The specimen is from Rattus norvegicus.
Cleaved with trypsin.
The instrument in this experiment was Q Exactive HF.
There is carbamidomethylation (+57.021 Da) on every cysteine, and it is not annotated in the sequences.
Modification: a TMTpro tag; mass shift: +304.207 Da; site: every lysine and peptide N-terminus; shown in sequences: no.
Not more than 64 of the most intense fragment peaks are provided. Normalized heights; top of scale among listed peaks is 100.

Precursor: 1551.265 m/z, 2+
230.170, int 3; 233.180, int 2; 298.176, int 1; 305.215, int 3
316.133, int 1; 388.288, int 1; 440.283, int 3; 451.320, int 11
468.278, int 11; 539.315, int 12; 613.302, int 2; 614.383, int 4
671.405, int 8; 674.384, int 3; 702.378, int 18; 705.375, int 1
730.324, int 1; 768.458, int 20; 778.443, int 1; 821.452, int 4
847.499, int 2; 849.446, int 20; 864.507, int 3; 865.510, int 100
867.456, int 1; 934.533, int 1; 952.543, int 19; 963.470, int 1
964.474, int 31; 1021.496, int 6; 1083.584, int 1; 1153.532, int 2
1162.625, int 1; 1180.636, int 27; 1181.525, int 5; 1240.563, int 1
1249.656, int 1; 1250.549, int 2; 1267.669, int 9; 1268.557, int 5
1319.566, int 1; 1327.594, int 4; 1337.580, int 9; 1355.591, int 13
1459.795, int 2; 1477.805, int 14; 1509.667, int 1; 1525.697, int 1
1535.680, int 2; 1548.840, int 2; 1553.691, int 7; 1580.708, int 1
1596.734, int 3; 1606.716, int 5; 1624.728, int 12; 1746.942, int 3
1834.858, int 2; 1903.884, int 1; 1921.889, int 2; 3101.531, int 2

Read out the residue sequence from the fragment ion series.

For the precursor at m/z 1551.265 in charge state 2+, the neutral mass is 3100.515 Da.

The y series goes from the C-terminus, and its starting value is water plus a proton (19.018):
y1 451.320: +432.302 = K(+304.21)
y2 614.383: +163.063 = Y
y3 671.405: +57.022 = G
y4 768.458: +97.053 = P
y5 865.510: +97.052 = P
y6 952.543: +87.033 = S
y7 1083.584: +131.041 = M
y8 1180.636: +97.052 = P
y9 1267.669: +87.033 = S
y11 1477.805: +210.136 = a mass that would fit L/I + P
y12 1548.840: +71.035 = A
y14 1746.942: +198.102 = a mass that would fit P + T
Step from the last y ion to MH+: 1354.58 = an unresolved gap

b series, read from the N-terminus, starting from a proton (1.007):
b1 468.278: +467.271 = Y with the terminal +304.21
b2 539.315: +71.037 = A
b3 702.378: +163.063 = Y
b4 849.446: +147.068 = F
b5 964.474: +115.028 = maybe D
b6 1021.496: +57.022 = G
b7 1181.525: +160.029 = C(+57.02)
b8 1268.557: +87.032 = S
b9 1355.591: +87.034 = S
b11 1553.691: +198.100 = a mass that would fit P + T
b12 1624.728: +71.037 = A
b14 1834.858: +210.130 = a mass that would fit L/I + P
b15 1921.889: +87.031 = S

Combined: YAYF(115.028 Da)GCSS(198.100 Da)A(210.130 Da)SPMSPPGYK. These steps give only the mass of each gap.

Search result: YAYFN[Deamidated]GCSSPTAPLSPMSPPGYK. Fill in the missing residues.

115.028: N[Deamidated], 115.027 by calculation
198.100: PT, 198.100 by calculation
210.130: PL, 210.137 by calculation
Peptide mass: 3100.517 Da (calculated).

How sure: 99%
Fragment assignments:
- 298.176: internal-PLS
- 305.215: tag ion
- 316.133: internal-SPM
- 440.283: a1
- 451.320: y1
- 468.278: b1
- 539.315: b2
- 613.302: internal-PLSPMS
- 614.383: y2
- 671.405: y3
- 674.384: a3
- 702.378: b3
- 768.458: y4
- 821.452: a4
- 849.446: b4
- 865.510: y5
- 934.533: y6-H2O
- 952.543: y6
- 964.474: b5
- 1021.496: b6
- 1083.584: y7
- 1153.532: a7
- 1162.625: y8-H2O
- 1180.636: y8
- 1181.525: b7
- 1240.563: a8
- 1249.656: y9-H2O
- 1250.549: b8-H2O
- 1267.669: y9
- 1268.557: b8
- 1327.594: a9
- 1337.580: b9-H2O
- 1355.591: b9
- 1459.795: y11-H2O
- 1477.805: y11
- 1525.697: a11
- 1535.680: b11-H2O
- 1548.840: y12
- 1553.691: b11
- 1596.734: a12
- 1606.716: b12-H2O
- 1624.728: b12
- 1746.942: y14
- 1834.858: b14
- 1903.884: b15-H2O
- 1921.889: b15
- 3101.531: precursor